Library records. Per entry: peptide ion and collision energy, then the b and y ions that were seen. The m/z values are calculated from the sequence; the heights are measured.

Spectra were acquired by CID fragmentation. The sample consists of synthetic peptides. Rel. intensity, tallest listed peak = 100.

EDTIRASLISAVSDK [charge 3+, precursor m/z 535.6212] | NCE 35
<peaks>
999.547  1 <b9>,
886.463  7 <b8>,
832.477  7 <y8>,
773.379  3 <b7>,
738.407  12 <y14²⁺>,
729.875  6 <b14²⁺>,
719.393  41 <y7>,
686.347  5 <b6>,
680.893  12 <y13²⁺>,
672.362  10 <b13²⁺>,
630.370  8 <y12²⁺>,
628.846  6 <b12²⁺>,
615.310  12 <b5>,
606.309  100 <y6>,
579.312  5 <b11²⁺>,
573.828  8 <y11²⁺>,
543.793  5 <b10²⁺>,
519.277  36 <y5>,
500.277  18 <b9²⁺>,
495.777  4 <y10²⁺>,
460.258  5 <y9²⁺>,
459.209  5 <b4>,
448.240  30 <y4>,
443.735  8 <b8²⁺>,
416.742  5 <y8²⁺>,
387.193  3 <b7²⁺>,
360.200  21 <y7²⁺>,
349.172  12 <y3>,
346.124  1 <b3>,
343.677  2 <b6²⁺>,
303.658  11 <y6²⁺>,
262.140  3 <y2>,
260.142  5 <y5²⁺>,
245.077  2 <b2>
</peaks>

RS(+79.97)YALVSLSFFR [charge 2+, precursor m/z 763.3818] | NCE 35
<peaks>
1369.655  9 <y11>,
1351.645  13 <b11>,
1204.576  5 <b10>,
1202.657  85 <y10>,
1057.508  6 <b9>,
1039.594  55 <y9>,
970.476  13 <b8>,
968.556  64 <y8>,
857.392  3 <b7>,
855.472  100 <y7>,
770.360  18 <b6>,
756.404  92 <y6>,
685.331  18 <y11²⁺>,
671.291  50 <b5>,
669.372  76 <y5>,
558.207  39 <b4>,
556.288  60 <y4>,
487.170  1 <b3>,
469.256  17 <y3>,
324.107  29 <b2>,
322.187  12 <y2>
</peaks>

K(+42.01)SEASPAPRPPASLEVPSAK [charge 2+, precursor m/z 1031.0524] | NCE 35
<peaks>
1914.992  2 <b19>,
1843.955  1 <b18>,
1674.917  3 <y17>,
1659.870  100 <b16>,
1603.880  4 <y16>,
1560.802  42 <b15>,
1516.848  18 <y15>,
1431.759  6 <b14>,
1419.795  2 <y14>,
1348.758  15 <y13>,
1318.675  3 <b13>,
1231.643  5 <b12>,
1160.606  1 <b11>,
1095.604  11 <y11>,
1063.553  1 <b10>,
998.552  37 <y10>,
966.500  20 <b9>,
958.000  15 <b19²⁺>,
946.000  3 <y19²⁺>,
922.481  3 <b18²⁺>,
902.484  9 <y18²⁺>,
901.499  5 <y9>,
878.965  2 <b17²⁺>,
837.962  20 <y17²⁺>,
830.462  12 <y8>,
810.399  1 <b8>,
802.444  6 <y16²⁺>,
780.904  5 <b15²⁺>,
758.928  6 <y15²⁺>,
743.430  2 <y7>,
716.383  2 <b14²⁺>,
713.346  5 <b7>,
674.883  1 <y13²⁺>,
642.309  4 <b6>,
630.346  4 <y6>,
580.807  1 <b11²⁺>,
545.257  2 <b5>,
501.303  13 <y5>,
499.779  1 <y10²⁺>,
458.225  1 <b4>,
402.235  35 <y4>,
387.187  2 <b3>,
305.182  1 <y3>
</peaks>

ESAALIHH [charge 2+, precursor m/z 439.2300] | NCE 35
<peaks>
722.383  11 <b7>,
661.378  22 <y6>,
590.341  33 <y5>,
519.304  78 <y4>,
406.220  100 <y3>,
374.709  22 <y7²⁺>,
331.193  22 <y6²⁺>,
295.674  11 <y5²⁺>,
293.136  33 <y2>,
156.077  22 <y1>
</peaks>